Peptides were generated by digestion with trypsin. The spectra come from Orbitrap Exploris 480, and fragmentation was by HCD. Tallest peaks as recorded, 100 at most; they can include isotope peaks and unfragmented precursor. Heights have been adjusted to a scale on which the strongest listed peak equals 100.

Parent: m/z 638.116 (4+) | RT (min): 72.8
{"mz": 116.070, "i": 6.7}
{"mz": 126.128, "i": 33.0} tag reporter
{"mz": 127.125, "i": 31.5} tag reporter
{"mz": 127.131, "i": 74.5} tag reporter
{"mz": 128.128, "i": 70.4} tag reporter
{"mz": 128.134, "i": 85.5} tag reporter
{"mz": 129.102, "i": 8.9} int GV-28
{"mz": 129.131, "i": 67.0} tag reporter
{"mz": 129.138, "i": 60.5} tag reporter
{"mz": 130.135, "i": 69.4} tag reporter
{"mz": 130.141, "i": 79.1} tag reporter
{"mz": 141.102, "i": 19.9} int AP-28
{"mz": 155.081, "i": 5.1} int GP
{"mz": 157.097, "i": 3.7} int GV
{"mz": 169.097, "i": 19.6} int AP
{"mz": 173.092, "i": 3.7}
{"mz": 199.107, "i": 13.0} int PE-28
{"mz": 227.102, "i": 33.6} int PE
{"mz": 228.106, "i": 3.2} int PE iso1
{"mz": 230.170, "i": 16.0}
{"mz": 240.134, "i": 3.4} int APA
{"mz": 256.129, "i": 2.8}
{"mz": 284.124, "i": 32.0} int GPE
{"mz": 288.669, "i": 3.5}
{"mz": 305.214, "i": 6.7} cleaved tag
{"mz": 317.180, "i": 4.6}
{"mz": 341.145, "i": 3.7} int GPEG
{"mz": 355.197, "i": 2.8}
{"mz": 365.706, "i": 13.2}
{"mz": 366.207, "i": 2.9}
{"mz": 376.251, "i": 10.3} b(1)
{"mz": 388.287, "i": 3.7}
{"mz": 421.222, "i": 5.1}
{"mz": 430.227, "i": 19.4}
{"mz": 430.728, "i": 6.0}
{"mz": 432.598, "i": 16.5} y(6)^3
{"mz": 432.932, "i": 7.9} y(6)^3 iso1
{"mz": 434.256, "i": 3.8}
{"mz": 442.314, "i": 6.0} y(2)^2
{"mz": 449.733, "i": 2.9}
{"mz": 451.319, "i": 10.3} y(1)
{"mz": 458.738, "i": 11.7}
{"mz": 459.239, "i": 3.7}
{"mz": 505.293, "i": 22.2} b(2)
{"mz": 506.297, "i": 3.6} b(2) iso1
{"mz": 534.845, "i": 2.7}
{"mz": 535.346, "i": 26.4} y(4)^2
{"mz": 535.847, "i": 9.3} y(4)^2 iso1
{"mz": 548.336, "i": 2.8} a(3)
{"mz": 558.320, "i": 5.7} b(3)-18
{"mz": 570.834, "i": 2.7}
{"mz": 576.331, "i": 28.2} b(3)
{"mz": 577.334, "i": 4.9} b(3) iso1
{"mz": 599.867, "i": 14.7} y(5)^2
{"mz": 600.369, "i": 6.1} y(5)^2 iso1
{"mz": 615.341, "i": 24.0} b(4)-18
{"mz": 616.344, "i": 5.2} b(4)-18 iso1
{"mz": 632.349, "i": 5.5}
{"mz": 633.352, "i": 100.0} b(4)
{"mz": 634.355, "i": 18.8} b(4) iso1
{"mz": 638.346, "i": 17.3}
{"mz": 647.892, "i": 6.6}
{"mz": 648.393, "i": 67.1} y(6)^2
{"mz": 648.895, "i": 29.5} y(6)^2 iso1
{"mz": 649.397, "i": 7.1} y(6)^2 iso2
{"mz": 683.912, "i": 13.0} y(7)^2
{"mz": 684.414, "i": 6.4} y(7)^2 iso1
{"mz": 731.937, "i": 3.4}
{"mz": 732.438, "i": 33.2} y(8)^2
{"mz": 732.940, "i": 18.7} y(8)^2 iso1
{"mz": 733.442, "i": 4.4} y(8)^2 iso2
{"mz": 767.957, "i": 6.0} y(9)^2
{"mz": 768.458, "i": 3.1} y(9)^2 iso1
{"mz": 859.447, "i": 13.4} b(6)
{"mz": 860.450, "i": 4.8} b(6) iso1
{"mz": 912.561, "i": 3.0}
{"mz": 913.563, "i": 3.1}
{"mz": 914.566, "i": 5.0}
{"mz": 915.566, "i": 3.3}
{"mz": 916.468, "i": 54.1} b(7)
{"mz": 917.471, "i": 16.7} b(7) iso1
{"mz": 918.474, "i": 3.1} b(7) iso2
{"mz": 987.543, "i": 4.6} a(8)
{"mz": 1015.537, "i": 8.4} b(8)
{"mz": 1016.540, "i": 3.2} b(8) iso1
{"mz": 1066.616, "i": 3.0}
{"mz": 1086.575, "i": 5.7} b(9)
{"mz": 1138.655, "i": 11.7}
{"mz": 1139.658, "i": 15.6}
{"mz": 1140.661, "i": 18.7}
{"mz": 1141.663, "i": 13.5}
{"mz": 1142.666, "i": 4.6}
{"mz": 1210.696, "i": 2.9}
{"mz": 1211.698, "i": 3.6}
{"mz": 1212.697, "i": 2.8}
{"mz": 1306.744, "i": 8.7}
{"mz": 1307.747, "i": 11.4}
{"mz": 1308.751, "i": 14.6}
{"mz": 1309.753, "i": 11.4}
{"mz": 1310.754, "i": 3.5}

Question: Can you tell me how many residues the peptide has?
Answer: Its length is 17 residues.

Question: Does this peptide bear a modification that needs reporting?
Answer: Yes. The peptide carries the following: a TMTpro tag on the N-terminus, a TMTpro tag on K16 and a TMTpro tag on K17.

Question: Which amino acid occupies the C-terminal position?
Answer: Lysine (K).

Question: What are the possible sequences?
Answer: (tmtpro)-AEAGPEGVAPAPEGEK(tmtpro)K(tmtpro)
Conf.: almost certain

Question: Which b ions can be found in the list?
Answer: b1, b2, b3, b4, b6, b7, b8 and b9.